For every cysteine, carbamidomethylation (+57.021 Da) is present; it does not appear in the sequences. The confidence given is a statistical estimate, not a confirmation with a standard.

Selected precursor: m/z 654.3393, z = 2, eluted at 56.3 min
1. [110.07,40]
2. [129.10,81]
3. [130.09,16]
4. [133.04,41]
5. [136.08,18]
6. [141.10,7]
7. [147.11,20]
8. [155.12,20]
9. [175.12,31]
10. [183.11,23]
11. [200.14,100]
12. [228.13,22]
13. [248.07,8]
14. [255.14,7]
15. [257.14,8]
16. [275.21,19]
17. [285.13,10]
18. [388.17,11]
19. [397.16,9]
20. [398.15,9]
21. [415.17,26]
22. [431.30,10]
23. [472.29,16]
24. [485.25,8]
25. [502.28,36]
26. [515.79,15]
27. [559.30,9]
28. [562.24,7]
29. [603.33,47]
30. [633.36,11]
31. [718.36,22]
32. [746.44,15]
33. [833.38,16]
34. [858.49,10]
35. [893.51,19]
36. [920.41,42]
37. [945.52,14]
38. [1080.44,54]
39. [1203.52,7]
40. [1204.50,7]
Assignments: imm H at 110.07; y1-H2O at 129.10; y1-NH3 at 130.09; imm Y at 136.08; y1 at 147.11; y2 at 275.21; b3-H2O at 397.16; b3-NH3 at 398.15; b3 at 415.17; y4 at 431.30; internal HFIS at 485.25; y9 2+ at 515.79; b4 at 562.24; y6 at 633.36; y7 at 746.44; y8 at 893.51
Peptide call: YNHFISDGVKK (confident)
Mods: none | Chemical formula: C60H90N16O17 | Monoisotopic mass: 1306.6670 Da | From protein: Complement C3 (C3, Q2UVX4) | Measured neutral mass: 1306.664 Da | Cleavage: one end was not made by the enzyme

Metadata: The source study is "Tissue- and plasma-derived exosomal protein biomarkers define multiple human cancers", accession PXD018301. Species in the dataset: Homo sapiens and Mus musculus. Sample details: material: exosomes from cell culture supernatant; extract: sequential ultracentrifugation, tryptic digest. Digest: trypsin. Which fragmentation method? HCD.